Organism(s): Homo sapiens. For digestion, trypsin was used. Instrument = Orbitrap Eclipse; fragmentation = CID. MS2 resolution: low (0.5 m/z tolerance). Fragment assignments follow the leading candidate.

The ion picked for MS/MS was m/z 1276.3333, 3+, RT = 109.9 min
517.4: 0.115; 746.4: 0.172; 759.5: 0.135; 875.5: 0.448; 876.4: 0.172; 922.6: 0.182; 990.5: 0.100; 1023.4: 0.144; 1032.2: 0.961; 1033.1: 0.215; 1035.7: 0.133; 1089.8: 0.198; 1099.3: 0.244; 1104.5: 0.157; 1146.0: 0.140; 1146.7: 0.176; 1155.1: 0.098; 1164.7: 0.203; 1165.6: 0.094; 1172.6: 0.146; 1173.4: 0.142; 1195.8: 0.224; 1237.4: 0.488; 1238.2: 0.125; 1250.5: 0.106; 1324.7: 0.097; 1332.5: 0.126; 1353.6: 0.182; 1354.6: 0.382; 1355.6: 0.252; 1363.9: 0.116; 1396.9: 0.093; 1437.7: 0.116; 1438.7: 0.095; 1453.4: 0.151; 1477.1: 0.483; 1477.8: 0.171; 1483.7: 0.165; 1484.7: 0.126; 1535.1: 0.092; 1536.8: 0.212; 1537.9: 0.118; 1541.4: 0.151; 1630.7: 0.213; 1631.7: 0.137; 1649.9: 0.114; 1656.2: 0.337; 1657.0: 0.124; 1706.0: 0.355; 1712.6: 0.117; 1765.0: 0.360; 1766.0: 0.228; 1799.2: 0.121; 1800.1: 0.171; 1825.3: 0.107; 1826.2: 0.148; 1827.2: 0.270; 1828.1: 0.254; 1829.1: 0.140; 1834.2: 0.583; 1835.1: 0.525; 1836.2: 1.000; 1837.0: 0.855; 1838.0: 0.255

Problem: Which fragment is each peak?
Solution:
  517.4 b2 or y4
  746.4 y6
  759.5 b4
  875.5 y7
  876.4 y7 isotope
  922.6 b5
  990.5 y8
  1032.2 y14++
  1035.7 b6
  1089.8 y15++
  1099.3 b13++
  1104.5 y9
  1146.0 y16++
  1164.7 b7
  1165.6 b7 isotope
  1172.6 b14++
  1195.8 y17++
  1237.4 b15++
  1250.5 y10-NH3
  1324.7 b8
  1332.5 y19++
  1354.6 y11
  1355.6 y11 isotope
  1396.9 y20++
  1437.7 b9
  1438.7 b9 isotope
  1453.4 y21++
  1477.1 b19++
  1483.7 y12
  1484.7 y12 isotope
  1535.1 y22++
  1536.8 b10
  1537.9 b10 isotope
  1541.4 b20++
  1630.7 y13
  1631.7 y13 isotope
  1649.9 b11
  1656.2 b22++ or y24++
  1712.6 b23++
  1765.0 b12
  1766.0 b12 isotope
  1827.2 b25++

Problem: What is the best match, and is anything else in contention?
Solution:
1) [TMTpro]-LVNQYLEC[Carbamidomethyl]LVLDK[TMTpro]FESYNDETQLTQR: 99%